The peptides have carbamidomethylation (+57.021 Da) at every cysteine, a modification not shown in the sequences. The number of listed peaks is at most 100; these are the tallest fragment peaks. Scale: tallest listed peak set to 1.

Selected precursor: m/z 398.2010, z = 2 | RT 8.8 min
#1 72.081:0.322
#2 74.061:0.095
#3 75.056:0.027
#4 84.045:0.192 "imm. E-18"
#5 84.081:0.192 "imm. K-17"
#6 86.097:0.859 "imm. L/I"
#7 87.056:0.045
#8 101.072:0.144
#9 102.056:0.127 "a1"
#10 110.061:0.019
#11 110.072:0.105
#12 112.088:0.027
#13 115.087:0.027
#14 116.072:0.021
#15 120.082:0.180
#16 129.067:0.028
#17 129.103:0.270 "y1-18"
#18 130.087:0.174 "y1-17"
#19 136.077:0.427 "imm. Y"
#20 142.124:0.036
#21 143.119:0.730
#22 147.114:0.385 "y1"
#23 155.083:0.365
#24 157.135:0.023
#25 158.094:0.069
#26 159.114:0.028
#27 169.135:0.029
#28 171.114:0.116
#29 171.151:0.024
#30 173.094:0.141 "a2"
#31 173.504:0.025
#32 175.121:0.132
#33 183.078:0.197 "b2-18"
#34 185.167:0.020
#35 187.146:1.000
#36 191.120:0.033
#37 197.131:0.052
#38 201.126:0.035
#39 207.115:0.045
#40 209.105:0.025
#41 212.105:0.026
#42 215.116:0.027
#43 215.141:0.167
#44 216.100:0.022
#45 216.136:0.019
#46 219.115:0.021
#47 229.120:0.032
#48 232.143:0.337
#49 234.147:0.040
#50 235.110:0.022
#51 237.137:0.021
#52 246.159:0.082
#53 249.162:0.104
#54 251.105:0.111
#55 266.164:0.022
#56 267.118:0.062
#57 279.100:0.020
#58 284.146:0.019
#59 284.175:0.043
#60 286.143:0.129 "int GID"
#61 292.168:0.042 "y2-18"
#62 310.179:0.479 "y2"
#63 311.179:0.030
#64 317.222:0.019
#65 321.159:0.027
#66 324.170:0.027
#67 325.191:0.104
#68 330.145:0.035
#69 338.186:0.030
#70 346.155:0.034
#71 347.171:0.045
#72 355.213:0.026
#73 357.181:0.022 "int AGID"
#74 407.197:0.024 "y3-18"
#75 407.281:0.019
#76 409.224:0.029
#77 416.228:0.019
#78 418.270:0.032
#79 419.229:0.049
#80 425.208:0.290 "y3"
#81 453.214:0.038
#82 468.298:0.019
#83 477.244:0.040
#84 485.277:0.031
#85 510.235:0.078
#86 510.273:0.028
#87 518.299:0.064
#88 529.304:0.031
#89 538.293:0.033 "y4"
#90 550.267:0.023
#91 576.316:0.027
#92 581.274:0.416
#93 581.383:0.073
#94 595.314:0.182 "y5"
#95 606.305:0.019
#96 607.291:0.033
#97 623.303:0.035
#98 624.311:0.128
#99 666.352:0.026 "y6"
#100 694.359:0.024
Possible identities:
- EAGIDYK (99%)
Mods: none
Molecular formula: C35H54N8O13
Precursor error: +8.1 ppm
Intensity explained: 39%
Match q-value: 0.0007
Taxon: Saccharomyces cerevisiae
Neutral mass: 794.387 Da
Order not shown by the fragments: none

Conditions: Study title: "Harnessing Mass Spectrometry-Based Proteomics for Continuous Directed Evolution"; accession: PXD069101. Organism of origin: Saccharomyces cerevisiae. Sample details: method: nano C18 LC, Orbitrap Fusion DDA, label-free. The sample was digested using trypsin. Ion dissociation was performed by HCD.